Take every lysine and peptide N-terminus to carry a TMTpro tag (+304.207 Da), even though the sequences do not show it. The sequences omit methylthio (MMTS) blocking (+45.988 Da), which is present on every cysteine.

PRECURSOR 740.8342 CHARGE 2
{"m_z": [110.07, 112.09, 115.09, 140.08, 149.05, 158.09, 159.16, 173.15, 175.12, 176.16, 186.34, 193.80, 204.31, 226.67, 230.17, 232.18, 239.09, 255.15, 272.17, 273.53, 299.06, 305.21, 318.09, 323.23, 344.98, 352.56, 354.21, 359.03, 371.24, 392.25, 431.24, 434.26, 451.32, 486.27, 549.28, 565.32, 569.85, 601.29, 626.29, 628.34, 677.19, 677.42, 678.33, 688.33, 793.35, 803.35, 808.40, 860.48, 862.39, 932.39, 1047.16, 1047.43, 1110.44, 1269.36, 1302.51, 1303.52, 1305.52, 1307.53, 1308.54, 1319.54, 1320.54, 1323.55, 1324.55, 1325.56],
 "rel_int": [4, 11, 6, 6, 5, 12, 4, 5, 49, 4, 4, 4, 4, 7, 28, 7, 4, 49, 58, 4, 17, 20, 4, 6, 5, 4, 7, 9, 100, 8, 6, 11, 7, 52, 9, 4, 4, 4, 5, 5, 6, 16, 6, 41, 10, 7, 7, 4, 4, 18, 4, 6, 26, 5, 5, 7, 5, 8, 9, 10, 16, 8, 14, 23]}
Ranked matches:
  EDEDSDDVPR [99%]
PTMs: only the fixed ones | Calculated monoisotopic mass: 1479.6650 Da | Mass error: -7.5 ppm | Organism: Homo sapiens | Observed mass: 1479.654 Da | Specificity: one end was not made by the enzyme | Residues the ladder does not order: none
Fragment ions:
371.24: y3
272.17: y2
486.27: y4
175.12: y1
255.15: y2-NH3
688.33: y6
1110.44: b7
305.21: whole tag
932.39: y8
158.09: y1-NH3
112.09: imm(R-NH3)
434.26: b1
793.35: b4
549.28: b2
354.21: y3-NH3
803.35: y7
1047.43: y9
678.33: b3
318.09: int. DSD
601.29: y5

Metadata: The sample is from Homo sapiens. Experimental condition: strain: LNCaP; material: nuclear lysate. The protease used was trypsin. Spectra from Orbitrap Exploris 480, fragmentation method HCD.